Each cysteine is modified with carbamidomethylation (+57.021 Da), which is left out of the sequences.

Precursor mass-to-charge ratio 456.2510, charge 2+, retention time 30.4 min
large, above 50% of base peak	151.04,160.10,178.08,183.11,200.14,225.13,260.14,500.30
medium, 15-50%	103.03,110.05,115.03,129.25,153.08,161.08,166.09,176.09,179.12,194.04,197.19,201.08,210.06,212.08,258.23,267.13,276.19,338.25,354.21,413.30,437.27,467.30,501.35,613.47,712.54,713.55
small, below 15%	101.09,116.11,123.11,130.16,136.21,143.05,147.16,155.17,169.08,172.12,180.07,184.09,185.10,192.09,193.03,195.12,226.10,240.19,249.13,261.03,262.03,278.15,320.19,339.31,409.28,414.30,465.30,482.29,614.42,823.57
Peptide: AQVISHEK [secure, 99%]
Modified residues: none
Molecular formula: C39H66N12O13
Precursor error: +0.2 ppm
Share of listed intensity explained: 34%
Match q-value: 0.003
Ion assignments:
147.16	y1 +K
276.19	y2 +E
413.30	y3 +H
500.30	y4 +S
613.47	y5 +I
712.54	y6 +V
200.14	b2 +AQ
258.23	y2-H2O
183.11	b2-NH3
172.12	a2
482.29	b5-NH3 or y4-H2O
110.05	immonium H
414.30	y3+i
501.35	y4+i
614.42	y5+i

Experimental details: Enzymatic digestion was performed using trypsin. Fragment ions were generated by HCD. Fragment tolerance: 0.5 m/z.